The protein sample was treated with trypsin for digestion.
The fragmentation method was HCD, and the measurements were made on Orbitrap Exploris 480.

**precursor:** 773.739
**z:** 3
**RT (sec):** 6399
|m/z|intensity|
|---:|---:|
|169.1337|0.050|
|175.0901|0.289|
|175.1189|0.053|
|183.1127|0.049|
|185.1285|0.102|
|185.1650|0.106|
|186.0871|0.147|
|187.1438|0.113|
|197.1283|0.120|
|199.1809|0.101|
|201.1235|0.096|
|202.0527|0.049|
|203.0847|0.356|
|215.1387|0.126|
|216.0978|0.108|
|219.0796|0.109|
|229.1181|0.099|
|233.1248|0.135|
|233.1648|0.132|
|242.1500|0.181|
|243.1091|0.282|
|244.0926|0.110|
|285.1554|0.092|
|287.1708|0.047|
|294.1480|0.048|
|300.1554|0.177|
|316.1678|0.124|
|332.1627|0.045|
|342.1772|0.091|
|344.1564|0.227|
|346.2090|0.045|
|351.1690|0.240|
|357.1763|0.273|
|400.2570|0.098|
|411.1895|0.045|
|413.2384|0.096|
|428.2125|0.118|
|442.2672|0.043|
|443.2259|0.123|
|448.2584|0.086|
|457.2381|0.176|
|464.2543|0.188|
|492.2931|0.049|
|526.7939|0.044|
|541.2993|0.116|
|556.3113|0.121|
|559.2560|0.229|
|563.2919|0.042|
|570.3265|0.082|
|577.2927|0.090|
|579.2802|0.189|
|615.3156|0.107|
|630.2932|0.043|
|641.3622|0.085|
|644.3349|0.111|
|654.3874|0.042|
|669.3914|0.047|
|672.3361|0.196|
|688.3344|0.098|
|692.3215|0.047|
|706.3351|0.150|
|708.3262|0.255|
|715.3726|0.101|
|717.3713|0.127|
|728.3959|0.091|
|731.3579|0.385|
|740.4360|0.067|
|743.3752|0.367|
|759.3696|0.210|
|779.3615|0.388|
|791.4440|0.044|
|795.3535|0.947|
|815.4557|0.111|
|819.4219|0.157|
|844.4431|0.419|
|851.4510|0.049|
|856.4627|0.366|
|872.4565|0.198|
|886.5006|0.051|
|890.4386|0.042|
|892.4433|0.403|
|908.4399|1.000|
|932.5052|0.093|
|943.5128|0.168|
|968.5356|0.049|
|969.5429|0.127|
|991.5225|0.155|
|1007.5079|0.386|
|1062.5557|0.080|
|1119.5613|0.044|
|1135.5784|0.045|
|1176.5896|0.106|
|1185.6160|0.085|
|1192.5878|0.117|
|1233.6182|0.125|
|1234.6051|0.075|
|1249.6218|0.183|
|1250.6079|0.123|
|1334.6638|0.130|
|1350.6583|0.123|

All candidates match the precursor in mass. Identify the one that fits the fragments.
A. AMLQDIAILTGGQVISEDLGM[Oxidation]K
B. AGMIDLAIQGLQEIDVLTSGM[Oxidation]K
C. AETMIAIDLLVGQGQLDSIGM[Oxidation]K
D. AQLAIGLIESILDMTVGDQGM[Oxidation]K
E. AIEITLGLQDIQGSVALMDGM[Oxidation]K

Option A. Matched b and y ions stand at 17 for A, 3 for B, 3 for C, 2 for D and 3 for E.

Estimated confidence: secure, 99%
Marked peaks:
175.09 → a2
203.08 → b2
216.10 → int. TGG
243.11 → int. GGQ
285.16 → int. GQV
287.17 → y3-CH4SO
294.15 → y2
300.16 → int. DIA
316.17 → b3
342.18 → int. GGQV
344.16 → int. TGGQ
351.17 → y3
357.18 → int. LQD
400.26 → y4-CH4SO
413.24 → int. DIAI
428.21 → int. QDIA
464.25 → y4
559.26 → b5
579.28 → y5
672.34 → b6
708.33 → y6
731.36 → y7-CH4SO
743.38 → b7
795.35 → y7
844.44 → y8-CH4SO
856.46 → b8
872.46 → y17-NH3 2+
908.44 → y8
943.51 → y9-CH4SO
969.54 → b9
1007.51 → y9
1185.62 → y12-CH4SO
1192.59 → y11
1350.66 → y13